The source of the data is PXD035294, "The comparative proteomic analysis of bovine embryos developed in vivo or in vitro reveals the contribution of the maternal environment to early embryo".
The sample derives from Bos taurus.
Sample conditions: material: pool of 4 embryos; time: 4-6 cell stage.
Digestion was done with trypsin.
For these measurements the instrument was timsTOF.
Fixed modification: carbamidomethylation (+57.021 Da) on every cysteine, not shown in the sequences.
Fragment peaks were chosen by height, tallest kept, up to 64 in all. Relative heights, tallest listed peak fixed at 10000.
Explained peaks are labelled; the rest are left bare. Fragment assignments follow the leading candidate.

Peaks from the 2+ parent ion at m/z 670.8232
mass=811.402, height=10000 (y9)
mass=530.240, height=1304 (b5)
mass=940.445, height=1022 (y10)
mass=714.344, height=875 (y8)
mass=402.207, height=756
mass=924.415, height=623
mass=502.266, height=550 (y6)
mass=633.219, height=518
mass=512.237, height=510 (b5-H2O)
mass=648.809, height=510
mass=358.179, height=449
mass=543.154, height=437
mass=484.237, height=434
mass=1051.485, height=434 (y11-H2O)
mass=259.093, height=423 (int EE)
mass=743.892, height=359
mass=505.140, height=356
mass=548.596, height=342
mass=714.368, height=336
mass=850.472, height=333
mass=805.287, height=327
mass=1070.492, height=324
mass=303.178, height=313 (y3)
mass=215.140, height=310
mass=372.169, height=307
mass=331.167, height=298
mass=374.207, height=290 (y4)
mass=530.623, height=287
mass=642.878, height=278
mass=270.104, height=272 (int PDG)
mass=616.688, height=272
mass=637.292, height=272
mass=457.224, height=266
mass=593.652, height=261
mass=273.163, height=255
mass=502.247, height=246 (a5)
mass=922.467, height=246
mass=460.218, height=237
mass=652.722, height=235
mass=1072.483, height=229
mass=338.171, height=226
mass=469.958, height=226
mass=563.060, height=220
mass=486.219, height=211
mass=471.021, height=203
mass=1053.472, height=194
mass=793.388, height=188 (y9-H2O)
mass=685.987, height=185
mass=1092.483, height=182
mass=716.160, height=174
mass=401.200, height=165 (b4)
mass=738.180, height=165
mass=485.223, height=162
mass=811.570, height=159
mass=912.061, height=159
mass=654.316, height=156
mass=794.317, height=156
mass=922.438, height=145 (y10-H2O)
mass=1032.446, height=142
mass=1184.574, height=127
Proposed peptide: ASLEEPPDGAAAGR
How sure: 90%
Also possible: none found
Modified residues: none
Theoretical neutral mass: 1339.6368 Da
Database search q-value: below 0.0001
Protein's organism: Bos taurus
Neutral mass: 1339.632 Da